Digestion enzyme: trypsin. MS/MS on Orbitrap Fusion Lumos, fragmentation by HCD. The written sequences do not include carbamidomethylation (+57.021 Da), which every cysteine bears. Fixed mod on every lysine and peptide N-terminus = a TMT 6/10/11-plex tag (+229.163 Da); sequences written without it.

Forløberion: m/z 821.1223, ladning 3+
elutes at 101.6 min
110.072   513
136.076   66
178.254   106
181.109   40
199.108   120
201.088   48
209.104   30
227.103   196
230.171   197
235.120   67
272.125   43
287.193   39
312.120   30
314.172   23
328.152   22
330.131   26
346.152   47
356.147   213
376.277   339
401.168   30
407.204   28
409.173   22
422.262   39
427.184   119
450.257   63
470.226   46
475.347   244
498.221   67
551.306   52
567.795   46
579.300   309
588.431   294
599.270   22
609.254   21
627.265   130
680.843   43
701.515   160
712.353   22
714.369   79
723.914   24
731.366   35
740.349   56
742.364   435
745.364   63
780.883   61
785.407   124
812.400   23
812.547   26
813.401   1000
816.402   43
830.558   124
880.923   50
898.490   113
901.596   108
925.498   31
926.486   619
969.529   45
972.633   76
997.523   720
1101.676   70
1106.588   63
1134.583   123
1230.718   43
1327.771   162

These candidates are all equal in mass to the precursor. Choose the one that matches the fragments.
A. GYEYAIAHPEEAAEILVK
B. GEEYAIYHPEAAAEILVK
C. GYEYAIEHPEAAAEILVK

GYEYAIAHPEEAAEILVK, labeled A.

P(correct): 0.99
Peak assignments:
110.072: imm H
136.076: imm Y
181.109: internal AH-CO
199.108: internal PE-CO
201.088: internal EA
209.104: internal AH
227.103: internal PE
230.171: intact tag
235.120: internal HP
272.125: internal EAA
287.193: b(1)
312.120: internal EEA-H2O
314.172: internal AEI
330.131: internal EEA
356.147: internal PEE
376.277: y(1)
401.168: internal EEAA
422.262: a(2)
427.184: internal PEEA
450.257: b(2)
475.347: y(2)
498.221: internal PEEAA
551.306: a(3)
567.795: b(8)++
579.300: b(3)
588.431: y(3)
627.265: internal PEEAAE
680.843: b(10)++
701.515: y(4)
714.369: a(4)
723.914: y(11)-H2O++
742.364: b(4)
745.364: b(11)++
780.883: b(12)++
785.407: a(5)
812.547: y(5)-H2O
813.401: b(5)
816.402: b(13)++
830.558: y(5)
880.923: b(14)++
898.490: a(6)
901.596: y(6)
926.486: b(6)
969.529: a(7)
972.633: y(7)
997.523: b(7)
1101.676: y(8)
1106.588: a(8)
1134.583: b(8)
1230.718: y(9)
1327.771: y(10)